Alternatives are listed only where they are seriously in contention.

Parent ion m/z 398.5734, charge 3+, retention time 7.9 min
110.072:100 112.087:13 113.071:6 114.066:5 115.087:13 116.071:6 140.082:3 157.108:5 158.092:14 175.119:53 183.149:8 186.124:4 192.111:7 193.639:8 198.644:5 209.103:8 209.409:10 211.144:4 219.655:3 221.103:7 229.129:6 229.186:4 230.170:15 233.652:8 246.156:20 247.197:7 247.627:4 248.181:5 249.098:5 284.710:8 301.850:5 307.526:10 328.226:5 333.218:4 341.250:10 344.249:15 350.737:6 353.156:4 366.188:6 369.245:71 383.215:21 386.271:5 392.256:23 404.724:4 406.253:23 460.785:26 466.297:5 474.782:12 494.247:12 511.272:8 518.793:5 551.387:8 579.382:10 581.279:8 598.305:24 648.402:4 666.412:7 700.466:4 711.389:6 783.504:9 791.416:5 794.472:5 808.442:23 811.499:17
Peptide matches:
  (tmt)-RPLSQHAR: 0.99
PTMs: a TMT 6/10/11-plex tag on the N-terminus
Calculated monoisotopic mass: 1192.6992 Da
Precursor error: -0.7 ppm
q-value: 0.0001
Observed mass: 1192.698 Da
Fragment matches:
ion	m/z
imm H	110.072
imm R-17	112.087
y1-18	157.108
y1-17	158.092
y1	175.119
int PL-28	183.149
y3^2+	192.111
b1^2+	193.639
int HA	209.103
int PL	211.144
y2-17	229.129
intact tag	230.170
b2-17^2+	233.652
y2	246.156
y4-17^2+	247.627
b4-18^2+	333.218
int SQH	353.156
y3-17	366.188
y3	383.215
b1	386.271
y7^2+	404.724
b5^2+	406.253
b2-17	466.297
b6^2+	474.782
y4-17	494.247
y4	511.272
b3-17	579.382
y5-17	581.279
y5	598.305
b4-17	666.412
y6	711.389
a5	783.504
y7-17	791.416
b5-17	794.472
y7	808.442
b5	811.499

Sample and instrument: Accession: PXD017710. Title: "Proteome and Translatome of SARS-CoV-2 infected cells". The material is from Homo sapiens. Recorded for this sample: run type: fraction series; material: cells; fraction: 8. Proteins were digested with trypsin. The instrument was Q Exactive HF, and the fragmentation method was HCD.